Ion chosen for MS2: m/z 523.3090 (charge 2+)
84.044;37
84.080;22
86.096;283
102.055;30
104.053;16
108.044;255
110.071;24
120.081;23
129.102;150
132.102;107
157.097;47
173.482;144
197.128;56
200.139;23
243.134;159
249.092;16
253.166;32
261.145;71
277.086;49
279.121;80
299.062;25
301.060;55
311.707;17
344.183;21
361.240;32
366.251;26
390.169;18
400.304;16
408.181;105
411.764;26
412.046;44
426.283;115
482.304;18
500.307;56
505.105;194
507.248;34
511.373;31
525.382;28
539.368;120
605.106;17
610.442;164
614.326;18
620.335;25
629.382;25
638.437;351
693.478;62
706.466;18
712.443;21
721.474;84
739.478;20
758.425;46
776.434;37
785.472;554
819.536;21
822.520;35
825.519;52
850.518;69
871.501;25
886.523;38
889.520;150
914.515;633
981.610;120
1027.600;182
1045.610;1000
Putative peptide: GVLRLVM[Oxidation]EL - 0.99
Modifications: oxidation on M7
Chemical formula: C46H84N12O13S
Theoretical neutral mass: 1044.6002 Da
Precursor error: +3.1 ppm
Matched intensity: 73%
Explained peaks: 84.044 immonium E-H2O; 86.096 immonium L/I; 102.055 immonium E; 104.053 immonium M; 129.102 a2; 132.102 y1; 157.097 b2; 243.134 y2-H2O; 249.092 int M[Oxidation]E-CO; 261.145 y2; 277.086 int M[Oxidation]E; 344.183 y3-CH4SO; 390.169 y3-H2O; 408.181 y3; 426.283 b4; 507.248 y4; 511.373 a5; 539.368 b5; 610.442 a6; 620.335 y5; 638.437 b6; 721.474 b7-CH4SO; 758.425 y6-H2O; 776.434 y6; 785.472 b7; 825.519 y7-CH4SO; 850.518 b8-CH4SO; 871.501 y7-H2O; 886.523 a8; 889.520 y7; 914.515 b8; 1045.610 p

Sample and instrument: The sample comes from Homo sapiens. Experimental condition: run type: fraction series; strain: SK-N-MC expressing HLA-A*02:01; material: cells; health: Ewing sarcoma; treatment: untreated; extract: HLA class I peptides (bb7.2 immunoprecipitation); fraction: 9. The analysis was done without digesting the sample with a protease. The spectra were recorded on Orbitrap Fusion.